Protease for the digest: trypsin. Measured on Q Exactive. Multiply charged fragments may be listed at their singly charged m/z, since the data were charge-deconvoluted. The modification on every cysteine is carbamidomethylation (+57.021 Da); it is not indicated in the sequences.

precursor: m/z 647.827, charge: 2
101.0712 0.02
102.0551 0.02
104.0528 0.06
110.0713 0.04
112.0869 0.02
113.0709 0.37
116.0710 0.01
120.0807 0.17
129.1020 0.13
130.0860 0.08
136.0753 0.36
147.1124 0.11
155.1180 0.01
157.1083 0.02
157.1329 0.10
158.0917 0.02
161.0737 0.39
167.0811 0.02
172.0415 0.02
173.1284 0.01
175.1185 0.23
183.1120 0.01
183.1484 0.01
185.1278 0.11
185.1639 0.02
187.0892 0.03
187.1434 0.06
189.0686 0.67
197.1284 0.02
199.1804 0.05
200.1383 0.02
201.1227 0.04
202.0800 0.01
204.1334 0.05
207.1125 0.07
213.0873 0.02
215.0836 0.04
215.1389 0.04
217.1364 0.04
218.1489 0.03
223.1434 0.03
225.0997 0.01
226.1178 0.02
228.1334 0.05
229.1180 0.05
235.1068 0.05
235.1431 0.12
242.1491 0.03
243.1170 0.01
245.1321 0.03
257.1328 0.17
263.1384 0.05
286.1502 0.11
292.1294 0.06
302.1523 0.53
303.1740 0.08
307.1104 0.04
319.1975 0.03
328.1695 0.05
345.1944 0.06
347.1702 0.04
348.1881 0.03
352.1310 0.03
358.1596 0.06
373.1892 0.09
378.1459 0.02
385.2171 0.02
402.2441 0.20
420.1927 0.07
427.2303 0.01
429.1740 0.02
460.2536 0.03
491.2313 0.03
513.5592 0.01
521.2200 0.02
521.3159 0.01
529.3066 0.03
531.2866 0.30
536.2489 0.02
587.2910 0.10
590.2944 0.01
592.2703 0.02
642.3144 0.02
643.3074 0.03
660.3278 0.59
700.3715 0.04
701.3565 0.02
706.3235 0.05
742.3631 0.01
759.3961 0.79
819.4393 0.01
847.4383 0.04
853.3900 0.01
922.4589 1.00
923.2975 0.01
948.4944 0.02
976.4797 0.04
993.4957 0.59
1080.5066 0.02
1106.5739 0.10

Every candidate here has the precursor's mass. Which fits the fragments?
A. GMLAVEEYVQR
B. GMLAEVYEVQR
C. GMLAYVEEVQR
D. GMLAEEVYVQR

C; GMLAYVEEVQR.

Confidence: 99%
Assigned peaks:
immonium Q	101.0712
immonium E	102.0551
immonium M	104.0528
immonium R-17	112.0869
immonium Y	136.0753
y1-18	157.1083
int LA-28	157.1329
y1-17	158.0917
a2	161.0737
y1	175.1185
int LA	185.1278
b2	189.0686
int VQ-28	200.1383
int VE-28	201.1227
int AY-28	207.1125
int ML-28	217.1364
int VQ	228.1334
int VE	229.1180
int AY	235.1068
int YV-28	235.1431
int ML	245.1321
int YV	263.1384
y2-17	286.1502
b3	302.1523
y2	303.1740
a4	345.1944
int LAY	348.1881
int VEE	358.1596
b4	373.1892
y3-17	385.2171
y3	402.2441
int YVEE	521.2200
y4	531.2866
b5	536.2489
y5-18	642.3144
y5-17	643.3074
y5	660.3278
y6-17	742.3631
y6	759.3961
y7	922.4589
y8	993.4957
y9	1106.5739